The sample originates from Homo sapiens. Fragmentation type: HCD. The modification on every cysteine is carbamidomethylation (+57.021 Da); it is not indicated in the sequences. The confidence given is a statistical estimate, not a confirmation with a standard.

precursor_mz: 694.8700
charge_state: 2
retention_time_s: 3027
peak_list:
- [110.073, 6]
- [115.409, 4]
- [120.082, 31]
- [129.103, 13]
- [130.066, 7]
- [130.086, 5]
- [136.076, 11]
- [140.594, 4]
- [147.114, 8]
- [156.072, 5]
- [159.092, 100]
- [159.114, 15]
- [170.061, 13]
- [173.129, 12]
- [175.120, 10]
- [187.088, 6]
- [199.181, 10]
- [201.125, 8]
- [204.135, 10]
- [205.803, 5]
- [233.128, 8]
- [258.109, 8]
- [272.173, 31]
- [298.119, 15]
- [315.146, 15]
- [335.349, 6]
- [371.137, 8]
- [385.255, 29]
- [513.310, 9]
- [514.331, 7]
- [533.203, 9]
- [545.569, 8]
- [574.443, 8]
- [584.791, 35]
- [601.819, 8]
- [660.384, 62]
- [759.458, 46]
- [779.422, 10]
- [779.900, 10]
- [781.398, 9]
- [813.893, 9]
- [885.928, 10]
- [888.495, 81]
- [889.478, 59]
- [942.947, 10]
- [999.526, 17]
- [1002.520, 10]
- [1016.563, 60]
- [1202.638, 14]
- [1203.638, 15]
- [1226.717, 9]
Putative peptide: SVWQEVFQLPR
Match confidence: very strong, 99%
PTMs: none | Calculated mass: 1387.7248 Da | From protein: Chromosome transmission fidelity protein 18 homolog (CHTF18, Q8WVB6) | Protein positions: 588-598 | Taxon: Homo sapiens | Residues the ladder does not order: S1-V2
Peak identities:
120.08	Imm-F
159.09	Imm-W
159.11	a_2+
175.12	y_1+
258.11	internal-QE
272.17	y_2+
315.15	internal-WQ
385.26	y_3+
513.31	y_4+
601.82	y_9++
660.38	y_5+
759.46	y_6+
888.50	y_7+
999.53	y_8-NH3+
1016.56	y_8+
1202.64	y_9+
1203.64	y_9+ isotope